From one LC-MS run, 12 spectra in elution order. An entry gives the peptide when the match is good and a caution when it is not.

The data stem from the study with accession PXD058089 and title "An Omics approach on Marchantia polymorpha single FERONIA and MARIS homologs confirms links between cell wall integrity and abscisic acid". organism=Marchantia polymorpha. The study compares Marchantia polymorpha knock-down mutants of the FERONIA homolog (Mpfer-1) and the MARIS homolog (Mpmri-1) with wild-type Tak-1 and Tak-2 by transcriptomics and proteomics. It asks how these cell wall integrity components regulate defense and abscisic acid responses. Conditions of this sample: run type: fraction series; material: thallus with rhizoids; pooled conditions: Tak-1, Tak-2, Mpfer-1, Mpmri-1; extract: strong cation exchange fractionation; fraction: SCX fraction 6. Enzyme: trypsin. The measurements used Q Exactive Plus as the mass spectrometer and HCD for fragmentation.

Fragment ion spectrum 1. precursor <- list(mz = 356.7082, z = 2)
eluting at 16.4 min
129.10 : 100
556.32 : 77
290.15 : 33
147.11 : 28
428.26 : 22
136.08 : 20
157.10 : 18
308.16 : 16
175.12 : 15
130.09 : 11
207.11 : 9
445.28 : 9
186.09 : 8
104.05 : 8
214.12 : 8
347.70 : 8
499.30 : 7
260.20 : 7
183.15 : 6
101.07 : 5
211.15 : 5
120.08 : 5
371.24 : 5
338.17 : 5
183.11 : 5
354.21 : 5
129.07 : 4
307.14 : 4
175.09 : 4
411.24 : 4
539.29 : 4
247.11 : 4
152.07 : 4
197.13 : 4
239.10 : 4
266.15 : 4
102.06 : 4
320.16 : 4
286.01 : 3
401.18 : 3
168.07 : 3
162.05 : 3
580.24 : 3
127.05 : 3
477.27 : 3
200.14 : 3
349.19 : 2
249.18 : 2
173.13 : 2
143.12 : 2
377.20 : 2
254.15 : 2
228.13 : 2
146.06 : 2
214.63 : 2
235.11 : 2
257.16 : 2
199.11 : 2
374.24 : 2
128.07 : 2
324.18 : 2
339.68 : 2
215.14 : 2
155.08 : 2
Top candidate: GVGAGPVR (confidence 0.98)
Elemental formula: C30H53N11O9 | Neutral mass: 711.402 Da | Residues the ladder does not order: G1-V2, P6-V7
Identified fragments: y1 = 175.12; y3 = 371.24; y4 = 428.26; y4 2+ = 214.63; y5 = 499.30; y6 = 556.32; b2 = 157.10; b3 = 214.12; y2-NH3 = 257.16; y3-NH3 = 354.21; y4-NH3 = 411.24; y6-NH3 = 539.29; a2 = 129.10; precursor-H2O 2+ = 347.70; int(GA-CO) = 101.07; int(GA) = 129.07; int(GP) = 155.08; int(GAG) = 186.09; int(PV) = 197.13; int(VGA) = 228.13; int(GPV) = 254.15

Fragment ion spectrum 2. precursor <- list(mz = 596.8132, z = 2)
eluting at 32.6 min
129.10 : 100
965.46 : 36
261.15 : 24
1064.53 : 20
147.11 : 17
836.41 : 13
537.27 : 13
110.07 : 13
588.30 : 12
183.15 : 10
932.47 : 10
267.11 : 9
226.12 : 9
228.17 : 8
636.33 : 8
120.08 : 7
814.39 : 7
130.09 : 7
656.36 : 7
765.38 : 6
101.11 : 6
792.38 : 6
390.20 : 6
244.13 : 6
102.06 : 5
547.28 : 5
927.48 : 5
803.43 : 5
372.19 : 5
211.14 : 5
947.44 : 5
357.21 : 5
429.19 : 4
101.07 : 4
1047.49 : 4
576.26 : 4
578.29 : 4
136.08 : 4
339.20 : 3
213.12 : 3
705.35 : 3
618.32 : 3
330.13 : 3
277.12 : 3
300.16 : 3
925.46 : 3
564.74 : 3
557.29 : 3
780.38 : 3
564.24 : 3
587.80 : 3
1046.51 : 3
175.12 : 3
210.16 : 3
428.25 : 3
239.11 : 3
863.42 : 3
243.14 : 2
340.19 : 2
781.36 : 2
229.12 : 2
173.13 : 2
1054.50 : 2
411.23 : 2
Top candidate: KVEAEVFENK (confidence 0.99)
Elemental formula: C53H85N13O18 | Neutral mass: 1191.612 Da | Residues the ladder does not order: none
Identified fragments: y1 = 147.11; y2 = 261.15; y3 = 390.20; y4 = 537.27; y5 = 636.33; y6 = 765.38; y7 = 836.41; y8 = 965.46; y9 = 1064.53; b2 = 228.17; b3 = 357.21; b4 = 428.25; b5 = 557.29; b6 = 656.36; b7 = 803.43; b8 = 932.47; b9 = 1046.51; y1-H2O = 129.10; y1-NH3 = 130.09; y2-H2O = 243.14; y2-NH3 = 244.13; y3-H2O = 372.19; y5-H2O = 618.32; y8-H2O = 947.44; y9-NH3 = 1047.49; b2-H2O = 210.16; b2-NH3 = 211.14; b3-H2O = 339.20; b3-NH3 = 340.19; b4-NH3 = 411.23; a1 = 101.11; precursor-H2O 2+ = 587.80; precursor-NH3 2+ = 588.30; int(VE) = 229.12; int(FE) = 277.12; int(VEA) = 300.16; int(EAE) = 330.13; int(VEAE) = 429.19; imm E = 102.06; imm F = 120.08

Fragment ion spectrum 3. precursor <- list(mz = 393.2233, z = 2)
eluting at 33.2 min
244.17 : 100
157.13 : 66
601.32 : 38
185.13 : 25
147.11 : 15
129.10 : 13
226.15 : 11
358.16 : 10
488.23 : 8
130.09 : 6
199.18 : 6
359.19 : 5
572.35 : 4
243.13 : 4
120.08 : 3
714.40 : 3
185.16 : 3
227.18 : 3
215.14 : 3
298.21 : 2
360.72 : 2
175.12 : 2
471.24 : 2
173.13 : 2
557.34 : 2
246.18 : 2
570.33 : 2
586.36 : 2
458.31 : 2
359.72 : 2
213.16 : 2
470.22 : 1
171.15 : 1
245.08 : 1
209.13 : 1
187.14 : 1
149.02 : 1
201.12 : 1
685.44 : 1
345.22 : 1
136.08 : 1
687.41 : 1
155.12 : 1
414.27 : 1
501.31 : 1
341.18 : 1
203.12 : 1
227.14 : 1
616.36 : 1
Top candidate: ALLEDPK (confidence 0.50) or AIIEDPK (confidence 0.50)
These differ only by I and L, which have the same mass.
Neutral mass: 784.432 Da
Identified fragments (first sequence): y1 = 147.11; y2 = 244.17; y3 = 359.19; y4 = 488.23; y5 = 601.32; y6 = 714.40; b2 = 185.13; b3 = 298.21; y1-H2O = 129.10; y1-NH3 = 130.09; y2-H2O = 226.15; y2-NH3 = 227.14; y3-H2O = 341.18; y4-H2O = 470.22; a2 = 157.13; int(LL-CO) = 199.18; int(LE-CO) = 215.14; int(LL) = 227.18; int(LE) = 243.13; int(ED) = 245.08; int(LED) = 358.16; int(LLED) = 471.24

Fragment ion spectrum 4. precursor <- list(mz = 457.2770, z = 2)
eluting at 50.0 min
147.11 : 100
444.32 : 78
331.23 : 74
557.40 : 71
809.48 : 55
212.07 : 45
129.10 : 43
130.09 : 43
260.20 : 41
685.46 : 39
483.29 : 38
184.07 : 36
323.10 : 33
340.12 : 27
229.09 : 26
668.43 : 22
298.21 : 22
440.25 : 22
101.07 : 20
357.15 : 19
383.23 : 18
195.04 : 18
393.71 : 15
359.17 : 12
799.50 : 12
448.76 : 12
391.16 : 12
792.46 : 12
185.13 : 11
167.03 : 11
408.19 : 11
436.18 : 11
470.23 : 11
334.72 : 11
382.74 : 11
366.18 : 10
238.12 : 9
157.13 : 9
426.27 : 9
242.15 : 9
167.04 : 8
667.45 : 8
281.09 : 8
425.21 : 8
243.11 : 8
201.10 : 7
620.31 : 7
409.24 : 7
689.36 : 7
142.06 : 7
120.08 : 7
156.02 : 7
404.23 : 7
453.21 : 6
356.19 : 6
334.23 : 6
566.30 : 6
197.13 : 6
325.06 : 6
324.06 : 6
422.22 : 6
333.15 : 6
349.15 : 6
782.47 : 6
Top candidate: NNQLLAIK (confidence 0.99)
Elemental formula: C40H72N12O12 | Neutral mass: 912.539 Da | Residues the ladder does not order: none
Identified fragments: y1 = 147.11; y2 = 260.20; y3 = 331.23; y4 = 444.32; y5 = 557.40; y6 = 685.46; y7 = 799.50; b2 = 229.09; b3 = 357.15; b4 = 470.23; y1-H2O = 129.10; y1-NH3 = 130.09; y6-NH3 = 668.43; y6-NH3 2+ = 334.72; y7-NH3 = 782.47; b2-NH3 = 212.07; b3-NH3 = 340.12; b4-NH3 = 453.21; b5-NH3 = 566.30; a2 = 201.10; precursor-NH3 2+ = 448.76; int(LA-CO) = 157.13; int(LA) = 185.13; int(QL) = 242.15; int(NQ) = 243.11; int(LLA) = 298.21; int(NQL) = 356.19; int(QLLA) = 426.27; imm Q = 101.07

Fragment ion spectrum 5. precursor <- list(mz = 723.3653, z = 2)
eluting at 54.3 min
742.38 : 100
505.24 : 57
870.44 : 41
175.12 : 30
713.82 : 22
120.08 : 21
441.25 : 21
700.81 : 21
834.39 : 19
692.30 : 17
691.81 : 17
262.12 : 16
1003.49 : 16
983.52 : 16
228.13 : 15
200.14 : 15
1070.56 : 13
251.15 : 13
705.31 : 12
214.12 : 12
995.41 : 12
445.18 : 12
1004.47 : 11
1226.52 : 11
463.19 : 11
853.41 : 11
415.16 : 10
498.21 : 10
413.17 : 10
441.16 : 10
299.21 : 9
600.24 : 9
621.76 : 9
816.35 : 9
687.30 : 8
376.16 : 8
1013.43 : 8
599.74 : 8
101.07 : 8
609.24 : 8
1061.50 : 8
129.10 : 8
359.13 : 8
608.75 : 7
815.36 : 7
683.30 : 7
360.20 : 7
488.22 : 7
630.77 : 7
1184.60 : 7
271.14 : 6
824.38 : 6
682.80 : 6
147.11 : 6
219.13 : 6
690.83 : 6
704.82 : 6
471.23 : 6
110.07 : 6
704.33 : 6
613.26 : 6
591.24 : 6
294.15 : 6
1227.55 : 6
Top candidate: FNNSIQPGGLAGDR (confidence 0.90)
Elemental formula: C61H96N20O21 | Neutral mass: 1444.716 Da | Residues the ladder does not order: F1-N2, P7-D13
Identified fragments: y1 = 175.12; y8 = 742.38; y9 = 870.44; y10 = 983.52; y11 = 1070.56; y12 = 1184.60; b2 = 262.12; b3 = 376.16; b4 = 463.19; b6 = 704.33; y9-NH3 = 853.41; b3-NH3 = 359.13; b4-H2O = 445.18; b6-NH3 = 687.30; int(GGL) = 228.13; imm Q = 101.07; imm F = 120.08

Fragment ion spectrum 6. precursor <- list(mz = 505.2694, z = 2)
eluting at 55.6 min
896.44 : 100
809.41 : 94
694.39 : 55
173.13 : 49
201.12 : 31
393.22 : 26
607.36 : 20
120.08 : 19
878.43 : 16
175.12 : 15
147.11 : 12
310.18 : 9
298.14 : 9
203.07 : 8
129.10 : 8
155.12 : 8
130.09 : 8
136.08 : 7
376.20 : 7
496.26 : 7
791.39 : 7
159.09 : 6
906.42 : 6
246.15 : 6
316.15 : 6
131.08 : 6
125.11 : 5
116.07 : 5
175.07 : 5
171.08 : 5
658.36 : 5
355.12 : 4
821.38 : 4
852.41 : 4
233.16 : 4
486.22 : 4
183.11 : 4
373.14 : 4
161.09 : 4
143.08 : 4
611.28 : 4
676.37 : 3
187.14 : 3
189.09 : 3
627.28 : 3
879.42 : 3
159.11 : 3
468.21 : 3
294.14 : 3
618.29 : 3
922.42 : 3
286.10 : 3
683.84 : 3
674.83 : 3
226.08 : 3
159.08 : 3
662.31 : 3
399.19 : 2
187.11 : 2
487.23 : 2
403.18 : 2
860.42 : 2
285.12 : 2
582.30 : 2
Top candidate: LSDSTIFAR (confidence 0.99)
Elemental formula: C44H72N12O15 | Neutral mass: 1008.524 Da | Residues the ladder does not order: T5-I6
Identified fragments: y1 = 175.12; y2 = 246.15; y3 = 393.22; y5 = 607.36; y6 = 694.39; y7 = 809.41; y8 = 896.44; b2 = 201.12; b3 = 316.15; b4 = 403.18; y3-NH3 = 376.20; y6-H2O = 676.37; y8-H2O = 878.43; y8-NH3 = 879.42; b2-H2O = 183.11; b3-H2O = 298.14; b5-H2O = 486.22; a2 = 173.13; precursor-H2O 2+ = 496.26; int(ST-CO) = 161.09; int(ST-H2O) = 171.08; int(SD-CO) = 175.07; int(ST) = 189.09; int(SD) = 203.07; imm F = 120.08

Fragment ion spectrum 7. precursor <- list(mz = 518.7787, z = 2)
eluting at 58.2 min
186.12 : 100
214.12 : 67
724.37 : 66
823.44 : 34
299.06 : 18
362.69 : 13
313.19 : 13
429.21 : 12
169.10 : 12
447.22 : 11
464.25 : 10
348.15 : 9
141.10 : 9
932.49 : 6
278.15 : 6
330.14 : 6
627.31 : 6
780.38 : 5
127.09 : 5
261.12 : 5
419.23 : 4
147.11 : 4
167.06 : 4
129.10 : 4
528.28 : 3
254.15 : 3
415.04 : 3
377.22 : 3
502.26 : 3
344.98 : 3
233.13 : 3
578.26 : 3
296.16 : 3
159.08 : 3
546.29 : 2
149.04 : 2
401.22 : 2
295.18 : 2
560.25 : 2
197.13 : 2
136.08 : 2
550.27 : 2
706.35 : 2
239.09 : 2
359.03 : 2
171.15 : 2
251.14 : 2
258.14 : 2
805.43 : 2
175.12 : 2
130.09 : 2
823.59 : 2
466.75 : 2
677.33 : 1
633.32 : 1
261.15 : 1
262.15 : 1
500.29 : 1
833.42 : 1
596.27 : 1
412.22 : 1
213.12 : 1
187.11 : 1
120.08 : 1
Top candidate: NVVPYSVMK (confidence 0.99)
Elemental formula: C47H77N11O13S | Neutral mass: 1035.543 Da | Residues the ladder does not order: N1-V2
Identified fragments: y1 = 147.11; y2 = 278.15; y3 = 377.22; y4 = 464.25; y5 = 627.31; y6 = 724.37; y6 2+ = 362.69; y7 = 823.44; y7 2+ = 412.22; b2 = 214.12; b3 = 313.19; y1-H2O = 129.10; y1-NH3 = 130.09; y2-NH3 = 261.12; y4-NH3 = 447.22; y6-H2O = 706.35; y7-H2O = 805.43; b3-H2O = 295.18; b3-NH3 = 296.16; a2 = 186.12; int(SV-H2O) = 169.10; int(SV) = 187.11; int(VP) = 197.13; int(PYS-H2O) = 330.14; int(PYS) = 348.15; int(PYSVM) = 578.26; imm Y = 136.08

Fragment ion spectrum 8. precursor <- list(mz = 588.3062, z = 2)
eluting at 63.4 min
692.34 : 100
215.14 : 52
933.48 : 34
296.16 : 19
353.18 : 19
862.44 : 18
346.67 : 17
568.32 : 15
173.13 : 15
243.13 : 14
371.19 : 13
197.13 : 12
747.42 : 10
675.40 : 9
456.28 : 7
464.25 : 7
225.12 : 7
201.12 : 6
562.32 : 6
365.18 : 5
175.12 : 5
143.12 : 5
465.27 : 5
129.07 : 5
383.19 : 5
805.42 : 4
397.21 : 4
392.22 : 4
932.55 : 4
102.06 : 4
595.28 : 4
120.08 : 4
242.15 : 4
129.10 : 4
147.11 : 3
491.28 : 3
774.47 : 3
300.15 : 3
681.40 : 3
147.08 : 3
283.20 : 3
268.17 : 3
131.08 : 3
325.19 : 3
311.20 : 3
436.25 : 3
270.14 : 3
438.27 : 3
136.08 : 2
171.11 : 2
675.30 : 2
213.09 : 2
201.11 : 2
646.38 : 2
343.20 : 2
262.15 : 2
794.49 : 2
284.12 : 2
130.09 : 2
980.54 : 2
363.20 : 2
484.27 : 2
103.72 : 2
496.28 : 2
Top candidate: EIAGLPMTTSR (confidence 0.99)
Elemental formula: C49H86N14O17S | Neutral mass: 1174.598 Da | Residues the ladder does not order: E1-I2, P6-M7
Identified fragments: y1 = 175.12; y2 = 262.15; y3 = 363.20; y4 = 464.25; y6 = 692.34; y6 2+ = 346.67; y7 = 805.42; y8 = 862.44; y9 = 933.48; b2 = 243.13; b4 = 371.19; b5 = 484.27; y6-NH3 = 675.30; b2-H2O = 225.12; b3-H2O = 296.16; b4-H2O = 353.18; a1 = 102.06; a2 = 215.14; a4 = 343.20; a5 = 456.28; int(AG) = 129.07; int(GL-CO) = 143.12; int(GL) = 171.11; int(IAG) = 242.15; int(GLP) = 268.17
Further peaks fit a co-eluting peptide: VPDALIPPAGAR, 2+, precursor 588.84. Ions: b2 = 197.13; b4 = 383.19; b5 = 496.28; y6 = 568.32; y7 = 681.40; y8 = 794.49

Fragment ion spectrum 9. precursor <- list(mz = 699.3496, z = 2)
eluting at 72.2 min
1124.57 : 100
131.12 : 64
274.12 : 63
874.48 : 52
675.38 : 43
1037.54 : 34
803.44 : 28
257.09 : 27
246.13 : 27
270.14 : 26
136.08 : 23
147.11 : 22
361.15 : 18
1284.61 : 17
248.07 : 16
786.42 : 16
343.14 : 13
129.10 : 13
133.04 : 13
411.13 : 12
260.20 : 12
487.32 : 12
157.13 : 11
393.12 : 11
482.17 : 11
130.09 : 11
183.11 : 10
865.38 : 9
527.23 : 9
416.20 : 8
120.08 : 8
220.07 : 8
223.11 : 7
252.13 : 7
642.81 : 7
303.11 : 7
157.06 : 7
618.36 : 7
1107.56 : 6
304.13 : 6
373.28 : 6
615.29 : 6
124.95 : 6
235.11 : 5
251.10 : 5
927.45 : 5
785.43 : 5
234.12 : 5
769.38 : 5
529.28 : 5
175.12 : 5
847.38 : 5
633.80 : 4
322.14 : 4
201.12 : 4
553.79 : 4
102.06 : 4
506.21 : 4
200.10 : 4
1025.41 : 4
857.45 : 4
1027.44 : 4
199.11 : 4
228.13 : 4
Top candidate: IC[Carbamidomethyl]SYAQGMNLIK (confidence 0.99)
Elemental formula: C60H100N16O18S2 | Neutral mass: 1396.685 Da | Residues the ladder does not order: none
Identified fragments: y1 = 147.11; y2 = 260.20; y3 = 373.28; y4 = 487.32; y5 = 618.36; y6 = 675.38; y7 = 803.44; y8 = 874.48; y9 = 1037.54; y10 = 1124.57; y11 = 1284.61; y11 2+ = 642.81; b2 = 274.12; b3 = 361.15; b9 = 1025.41; y1-H2O = 129.10; y1-NH3 = 130.09; y7-NH3 = 786.42; y8-NH3 = 857.45; y10-NH3 = 1107.56; y10-H2O 2+ = 553.79; y11-H2O 2+ = 633.80; b3-H2O = 343.14; b4-H2O = 506.21; a2 = 246.13; int(AQ) = 200.10; int(C[Carbamidomethyl]S-CO) = 220.07; int(SY-CO) = 223.11; int(NL) = 228.13; int(YA) = 235.11; int(C[Carbamidomethyl]S) = 248.07; int(SY) = 251.10; int(GMN) = 303.11; int(SYA-H2O) = 304.13; int(SYA) = 322.14; int(C[Carbamidomethyl]SY-H2O) = 393.12; int(C[Carbamidomethyl]SY) = 411.13; int(GMNL) = 416.20; int(C[Carbamidomethyl]SYA) = 482.17; imm C(cam) = 133.04; imm Y = 136.08

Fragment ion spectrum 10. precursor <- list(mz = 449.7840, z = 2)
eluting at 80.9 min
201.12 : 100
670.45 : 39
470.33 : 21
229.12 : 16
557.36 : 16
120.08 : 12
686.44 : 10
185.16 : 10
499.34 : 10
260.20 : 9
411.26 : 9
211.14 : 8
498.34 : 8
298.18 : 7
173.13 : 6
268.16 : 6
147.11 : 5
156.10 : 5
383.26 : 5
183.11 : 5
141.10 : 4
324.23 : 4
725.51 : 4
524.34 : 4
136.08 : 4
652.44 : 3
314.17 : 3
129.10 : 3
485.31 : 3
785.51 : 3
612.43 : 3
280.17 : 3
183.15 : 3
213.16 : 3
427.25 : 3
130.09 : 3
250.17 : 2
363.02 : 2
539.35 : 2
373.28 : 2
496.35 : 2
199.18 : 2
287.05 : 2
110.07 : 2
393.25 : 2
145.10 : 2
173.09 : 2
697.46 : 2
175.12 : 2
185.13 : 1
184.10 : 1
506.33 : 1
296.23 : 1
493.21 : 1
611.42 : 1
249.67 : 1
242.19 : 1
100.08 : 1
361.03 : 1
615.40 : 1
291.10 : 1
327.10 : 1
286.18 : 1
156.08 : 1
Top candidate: DILSPLIK (confidence 0.99)
Elemental formula: C42H75N9O12 | Neutral mass: 897.553 Da | Residues the ladder does not order: D1-I2
Identified fragments: y1 = 147.11; y2 = 260.20; y3 = 373.28; y4 = 470.33; y5 = 557.36; y6 = 670.45; b2 = 229.12; y1-H2O = 129.10; y1-NH3 = 130.09; y2-H2O = 242.19; y5-H2O = 539.35; y6-H2O = 652.44; y7-H2O 2+ = 383.26; a2 = 201.12; int(PL-CO) = 183.15; int(PL) = 211.14; int(LSP-H2O) = 280.17; int(LSP) = 298.18; int(PLI) = 324.23; int(ILSP) = 411.26

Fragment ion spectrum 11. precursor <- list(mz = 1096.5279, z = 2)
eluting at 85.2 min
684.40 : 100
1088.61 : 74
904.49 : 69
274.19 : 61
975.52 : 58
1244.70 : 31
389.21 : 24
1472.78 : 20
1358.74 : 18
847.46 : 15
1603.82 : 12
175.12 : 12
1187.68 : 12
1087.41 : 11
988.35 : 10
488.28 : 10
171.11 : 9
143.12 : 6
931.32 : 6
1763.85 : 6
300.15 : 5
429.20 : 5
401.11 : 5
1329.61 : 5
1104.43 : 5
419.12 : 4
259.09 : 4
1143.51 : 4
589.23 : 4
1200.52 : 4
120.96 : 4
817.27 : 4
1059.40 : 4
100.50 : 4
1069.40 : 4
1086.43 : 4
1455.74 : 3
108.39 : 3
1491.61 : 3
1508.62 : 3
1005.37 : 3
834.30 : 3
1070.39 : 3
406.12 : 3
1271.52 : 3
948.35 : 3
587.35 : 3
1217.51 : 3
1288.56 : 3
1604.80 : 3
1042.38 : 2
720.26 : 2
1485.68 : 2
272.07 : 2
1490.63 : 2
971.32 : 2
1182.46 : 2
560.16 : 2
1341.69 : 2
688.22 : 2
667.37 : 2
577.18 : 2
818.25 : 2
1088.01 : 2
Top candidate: GLEEC[Carbamidomethyl]MNNGVLAGYPVVDVR (confidence 0.99)
Elemental formula: C93H150N26O31S2 | Neutral mass: 2191.041 Da | Residues the ladder does not order: G1-L2
Identified fragments: y1 = 175.12; y2 = 274.19; y3 = 389.21; y4 = 488.28; y5 = 587.35; y6 = 684.40; y7 = 847.46; y8 = 904.49; y9 = 975.52; y10 = 1088.61; y11 = 1187.68; y12 = 1244.70; y13 = 1358.74; y14 = 1472.78; y15 = 1603.82; y16 = 1763.85; b2 = 171.11; b3 = 300.15; b4 = 429.20; b5 = 589.23; b6 = 720.26; b7 = 834.30; b8 = 948.35; b9 = 1005.37; b10 = 1104.43; b12 = 1288.56; y6-NH3 = 667.37; y14-NH3 = 1455.74; b7-NH3 = 817.27; b8-NH3 = 931.32; b9-NH3 = 988.35; b10-H2O = 1086.43; b10-NH3 = 1087.41; b12-NH3 = 1271.52; b14-H2O = 1490.63; b14-NH3 = 1491.61; a2 = 143.12; precursor-NH3 2+ = 1088.01; int(EE) = 259.09; int(EEC[Carbamidomethyl]-H2O) = 401.11; int(C[Carbamidomethyl]MN) = 406.12; int(EEC[Carbamidomethyl]) = 419.12

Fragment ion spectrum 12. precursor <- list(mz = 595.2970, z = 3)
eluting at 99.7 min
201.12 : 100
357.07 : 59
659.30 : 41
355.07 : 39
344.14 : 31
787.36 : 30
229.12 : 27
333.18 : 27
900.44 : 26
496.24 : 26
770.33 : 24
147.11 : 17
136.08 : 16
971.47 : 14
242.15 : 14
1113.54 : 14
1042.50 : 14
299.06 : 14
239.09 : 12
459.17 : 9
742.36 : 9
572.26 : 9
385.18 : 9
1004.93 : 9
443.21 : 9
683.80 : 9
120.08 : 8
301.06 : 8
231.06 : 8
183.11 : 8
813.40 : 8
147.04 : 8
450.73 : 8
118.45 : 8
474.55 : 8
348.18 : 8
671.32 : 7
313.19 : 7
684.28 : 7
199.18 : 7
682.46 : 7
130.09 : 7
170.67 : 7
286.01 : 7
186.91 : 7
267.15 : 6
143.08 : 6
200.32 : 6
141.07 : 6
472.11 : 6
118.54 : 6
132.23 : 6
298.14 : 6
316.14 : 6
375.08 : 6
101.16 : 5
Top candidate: DLDDLVAAALQYYGEK (confidence 0.99)
Elemental formula: C80H122N18O28 | Neutral mass: 1782.869 Da | Residues the ladder does not order: D1-L2, G14-E15
Identified fragments: y1 = 147.11; y3 = 333.18; y4 = 496.24; y5 = 659.30; y6 = 787.36; y7 = 900.44; y7 2+ = 450.73; y8 = 971.47; y9 = 1042.50; y10 = 1113.54; b2 = 229.12; b3 = 344.14; b4 = 459.17; b5 = 572.26; b6 = 671.32; b7 = 742.36; b8 = 813.40; y1-NH3 = 130.09; y6-NH3 = 770.33; y6-H2O 2+ = 385.18; a2 = 201.12; a3 = 316.14; int(AA) = 143.08; int(DD) = 231.06; int(LQ) = 242.15; int(ALQ) = 313.19; int(DDLV) = 443.21; imm Y = 136.08